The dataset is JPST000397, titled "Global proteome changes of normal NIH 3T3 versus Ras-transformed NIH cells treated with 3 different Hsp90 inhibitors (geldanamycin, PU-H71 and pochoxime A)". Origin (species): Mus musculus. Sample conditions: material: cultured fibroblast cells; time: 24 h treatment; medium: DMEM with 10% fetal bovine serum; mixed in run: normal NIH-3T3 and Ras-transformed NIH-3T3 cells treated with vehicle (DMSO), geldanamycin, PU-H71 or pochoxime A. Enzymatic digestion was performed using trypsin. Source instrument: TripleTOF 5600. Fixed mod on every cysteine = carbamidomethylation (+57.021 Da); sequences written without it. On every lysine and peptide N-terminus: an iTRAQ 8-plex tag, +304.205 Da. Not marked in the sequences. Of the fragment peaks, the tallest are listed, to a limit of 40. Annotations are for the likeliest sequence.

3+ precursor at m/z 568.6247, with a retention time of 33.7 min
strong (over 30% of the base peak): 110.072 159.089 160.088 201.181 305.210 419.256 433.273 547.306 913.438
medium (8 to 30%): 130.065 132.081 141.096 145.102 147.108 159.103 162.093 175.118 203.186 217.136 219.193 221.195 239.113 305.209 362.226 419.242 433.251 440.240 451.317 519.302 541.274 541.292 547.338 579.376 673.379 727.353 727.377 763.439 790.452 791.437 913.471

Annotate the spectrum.
175.118 is y1, 440.240 is y3, 541.292 is y4, 727.353 is y5, 913.438 is y6, 433.273 is b1, 547.306 is b2, 791.437 is b4, 763.439 is a4, 110.072 is H immonium, 159.089 is W immonium, 305.210 is whole tag

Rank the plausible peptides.
QNPFWWTHQR (very strong, 99%)

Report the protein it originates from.
Pre-mRNA-processing-splicing factor 8 (Prpf8, Q99PV0), residues 1450 to 1459.